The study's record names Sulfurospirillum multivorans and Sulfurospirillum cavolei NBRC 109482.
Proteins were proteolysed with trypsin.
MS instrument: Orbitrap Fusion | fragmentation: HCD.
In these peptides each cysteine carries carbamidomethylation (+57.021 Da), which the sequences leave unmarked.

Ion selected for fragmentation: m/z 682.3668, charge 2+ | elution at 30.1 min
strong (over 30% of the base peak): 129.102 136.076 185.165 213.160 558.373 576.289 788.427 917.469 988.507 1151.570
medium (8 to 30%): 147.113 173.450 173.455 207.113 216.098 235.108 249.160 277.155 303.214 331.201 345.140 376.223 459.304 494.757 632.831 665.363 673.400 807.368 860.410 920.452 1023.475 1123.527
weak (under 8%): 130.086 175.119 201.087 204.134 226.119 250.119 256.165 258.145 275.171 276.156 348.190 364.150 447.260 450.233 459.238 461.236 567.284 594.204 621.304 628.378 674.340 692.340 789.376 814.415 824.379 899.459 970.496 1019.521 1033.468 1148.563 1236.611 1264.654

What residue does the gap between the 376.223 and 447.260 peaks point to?
The difference is 71.037, which corresponds to alanine (A), residue mass 71.037.

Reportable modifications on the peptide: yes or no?
None.

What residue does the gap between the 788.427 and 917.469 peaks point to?
That is a gap of 129.042, so it matches glutamate (E) (residue mass 129.043).

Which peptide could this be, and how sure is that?
VLYAEDDVGVRK
Estimated probability: 99%

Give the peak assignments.
147.113 (y1); 303.214 (y2); 459.304 (y4); 558.373 (y5); 673.400 (y6); 788.427 (y7); 917.469 (y8); 459.238 (y8++); 988.507 (y9); 494.757 (y9++); 1151.570 (y10); 576.289 (y10++); 1264.654 (y11); 632.831 (y11++); 213.160 (b2); 376.223 (b3); 447.260 (b4); 129.102 (y1-H2O); 130.086 (y1-NH3); 899.459 (y8-H2O); 450.233 (y8-H2O++); 970.496 (y9-H2O); 567.284 (y10-H2O++); 185.165 (a2); 201.087 (int. AE); 207.113 (int. YA-CO); 235.108 (int. YA); 249.160 (int. LY-CO); 256.165 (int. VGV); 277.155 (int. LY); 348.190 (int. LYA); 364.150 (int. YAE); 136.076 (imm(Y))

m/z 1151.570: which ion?
The ion y10 gives the peak at m/z 1151.570; it corresponds to the last 10 residues (YAEDDVGVRK), charge 1+.